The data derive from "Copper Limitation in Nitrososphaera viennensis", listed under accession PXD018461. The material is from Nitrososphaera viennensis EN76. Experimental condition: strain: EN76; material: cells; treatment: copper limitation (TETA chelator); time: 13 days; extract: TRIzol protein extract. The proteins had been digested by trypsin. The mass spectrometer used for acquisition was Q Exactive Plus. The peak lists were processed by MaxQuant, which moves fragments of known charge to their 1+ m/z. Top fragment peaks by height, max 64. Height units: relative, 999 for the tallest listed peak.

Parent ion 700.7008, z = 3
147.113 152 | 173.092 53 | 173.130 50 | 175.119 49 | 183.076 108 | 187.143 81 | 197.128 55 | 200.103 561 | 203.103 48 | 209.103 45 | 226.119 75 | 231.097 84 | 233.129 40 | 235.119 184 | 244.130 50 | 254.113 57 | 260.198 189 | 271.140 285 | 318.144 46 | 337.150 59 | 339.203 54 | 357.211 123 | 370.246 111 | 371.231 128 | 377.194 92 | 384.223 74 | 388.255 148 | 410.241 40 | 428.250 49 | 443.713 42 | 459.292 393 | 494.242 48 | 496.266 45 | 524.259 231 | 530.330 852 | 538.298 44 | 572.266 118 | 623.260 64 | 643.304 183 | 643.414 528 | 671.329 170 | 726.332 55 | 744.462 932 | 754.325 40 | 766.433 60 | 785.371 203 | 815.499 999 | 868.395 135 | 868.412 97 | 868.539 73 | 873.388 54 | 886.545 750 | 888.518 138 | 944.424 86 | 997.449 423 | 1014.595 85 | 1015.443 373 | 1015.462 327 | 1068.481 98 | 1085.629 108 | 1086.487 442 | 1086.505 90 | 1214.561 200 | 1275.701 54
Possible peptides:
* AAPHFFNTEAQAATIAAQIK 99%
Formula: C95H146N26O28
Protein's organism: Nitrososphaera viennensis
Observed mass: 2099.081 Da
Annotation:
147.113 152 y1 | 173.092 53 int. AT | 173.130 50 ? | 175.119 49 ? | 183.076 108 ? | 187.143 81 ? | 197.128 55 ? | 200.103 561 int. AQ | 203.103 48 int. TE-CO | 209.103 45 ? | 226.119 75 int. AAT-H2O | 231.097 84 int. TE | 233.129 40 ? | 235.119 184 int. PH | 244.130 50 int. AAT | 254.113 57 ? | 260.198 189 y2 | 271.140 285 int. AQA | 318.144 46 ? | 337.150 59 ? | 339.203 54 ? | 357.211 123 int. AATI | 370.246 111 y3-H2O | 371.231 128 y3-NH3 | 377.194 92 b4 | 384.223 74 int. IAAQ | 388.255 148 y3 | 410.241 40 ? | 428.250 49 ? | 443.713 42 b8++ | 459.292 393 y4 | 494.242 48 ? | 496.266 45 a5 | 524.259 231 b5 | 530.330 852 y5 | 538.298 44 ? | 572.266 118 ? | 623.260 64 ? | 643.304 183 b12++ | 643.414 528 y6 | 671.329 170 b6 | 726.332 55 ? | 744.462 932 y7 | 754.325 40 ? | 766.433 60 ? | 785.371 203 b7 | 815.499 999 y8 | 868.395 135 ? | 868.412 97 b8-H2O | 868.539 73 ? | 873.388 54 ? | 886.545 750 y9 | 888.518 138 ? | 944.424 86 ? | 997.449 423 b9-H2O | 1014.595 85 y10 | 1015.443 373 ? | 1015.462 327 b9 | 1068.481 98 b10-H2O | 1085.629 108 y11 | 1086.487 442 ? | 1086.505 90 b10 | 1214.561 200 b11 | 1275.701 54 ?